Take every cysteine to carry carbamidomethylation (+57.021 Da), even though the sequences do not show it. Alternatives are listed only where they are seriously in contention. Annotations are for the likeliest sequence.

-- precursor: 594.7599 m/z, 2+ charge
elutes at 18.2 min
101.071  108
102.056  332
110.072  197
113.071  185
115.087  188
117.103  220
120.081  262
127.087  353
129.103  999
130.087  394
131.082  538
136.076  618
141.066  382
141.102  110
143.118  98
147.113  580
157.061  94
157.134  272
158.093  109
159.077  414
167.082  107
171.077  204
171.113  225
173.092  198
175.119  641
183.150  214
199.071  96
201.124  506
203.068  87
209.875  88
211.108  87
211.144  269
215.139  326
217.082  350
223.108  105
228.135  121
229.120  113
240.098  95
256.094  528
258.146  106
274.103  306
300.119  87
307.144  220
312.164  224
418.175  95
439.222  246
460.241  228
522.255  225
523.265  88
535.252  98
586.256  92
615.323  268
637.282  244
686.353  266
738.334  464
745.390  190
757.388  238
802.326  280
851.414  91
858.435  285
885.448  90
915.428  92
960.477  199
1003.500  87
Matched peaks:
- y1 +K, 147.11
- y3 +YE, 439.22
- y4 +M[Oxidation], 586.26
- y6 +TD, 802.33
- y7 +L, 915.43
- b2 +AS, 159.08
- b3 +D, 274.10
- y1-H2O, 129.10
- y1-NH3, 130.09
- y2-H2O, 258.15
- y4-CH4SO, 522.26
- y5-CH4SO, 637.28
- y6-CH4SO, 738.33
- y7-CH4SO, 851.41
- b2-H2O, 141.07
- b3-H2O, 256.09
- a2, 131.08
- immonium E, 102.06
- immonium Y, 136.08
Proposed sequence: ASDLTDM[Oxidation]YEK (very strong, 99%)
Mods: oxidation on M7; Calculated mass: 1187.5016 Da; Error: +3.0 ppm; Bonds covered: 6 of 9; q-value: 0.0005; Protein: 4a-hydroxytetrahydrobiopterin dehydratase (PHATRDRAFT_31544, B7FRM1); Position in protein: 877-886

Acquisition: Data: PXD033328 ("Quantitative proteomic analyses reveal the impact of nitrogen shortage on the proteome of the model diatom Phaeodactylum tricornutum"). The sample is from Phaeodactylum tricornutum. Recorded for this sample: strain: Pt1 CCMP2561; material: cells; time: 7 days. The peptides come from proteins digested with trypsin. Precursors were fragmented using HCD; instrument: Q Exactive HF.